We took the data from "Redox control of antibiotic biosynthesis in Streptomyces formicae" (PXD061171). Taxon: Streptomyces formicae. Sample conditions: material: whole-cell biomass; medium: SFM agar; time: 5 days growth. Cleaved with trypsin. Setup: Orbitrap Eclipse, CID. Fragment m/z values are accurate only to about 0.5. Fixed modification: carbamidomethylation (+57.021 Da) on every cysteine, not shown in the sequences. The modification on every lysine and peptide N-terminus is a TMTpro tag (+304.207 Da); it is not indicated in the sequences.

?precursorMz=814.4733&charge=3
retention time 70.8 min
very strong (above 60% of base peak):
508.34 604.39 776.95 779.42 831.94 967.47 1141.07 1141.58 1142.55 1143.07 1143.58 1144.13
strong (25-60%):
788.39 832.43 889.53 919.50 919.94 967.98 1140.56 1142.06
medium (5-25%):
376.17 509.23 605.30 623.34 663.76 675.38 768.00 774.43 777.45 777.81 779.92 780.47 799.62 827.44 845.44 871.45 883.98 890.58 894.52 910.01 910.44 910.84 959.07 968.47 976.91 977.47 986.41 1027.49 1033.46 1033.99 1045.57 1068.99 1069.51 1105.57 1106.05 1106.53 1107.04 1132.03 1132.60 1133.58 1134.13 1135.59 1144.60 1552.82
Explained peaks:
- y2 +GK, 508.34
- y3 +D, 623.34
- y5 +GV, 779.42
- y6 +D, 894.52
- y7^2+ +K, 663.76
- y9 +PE, 1552.82
- y9^2+, 776.95
- y10^2+ +T, 827.44
- y11^2+ +L, 883.98
- y12^2+ +A, 919.50
- y13^2+ +D, 977.47
- y14^2+ +L, 1033.46
- b1 +A, 376.17
- b3 +LD, 604.39
- b4 +A, 675.38
- b5 +L, 788.39
- b6 +T, 889.53
- b9^2+ +PEK, 774.43
- b10^2+ +D, 831.94
- b12^2+ +GV, 910.01
- b13^2+ +D, 967.47
- y9-H2O^2+, 768.00
- b6-H2O, 871.45
- y2 M+1, 509.23
- b6 M+1, 890.58
Peptide: ALDALTPEKDGVDGK (prob. 0.99)
Mass error: -0.6 ppm
Share of listed intensity explained: 44%
Protein match: Neopullulanase / Maltodextrin glucosidase (KY5_2221c, A0A291Q692)
Species: Streptomyces formicae
Order not shown by the fragments: P7-E8, G11-V12, G14-K15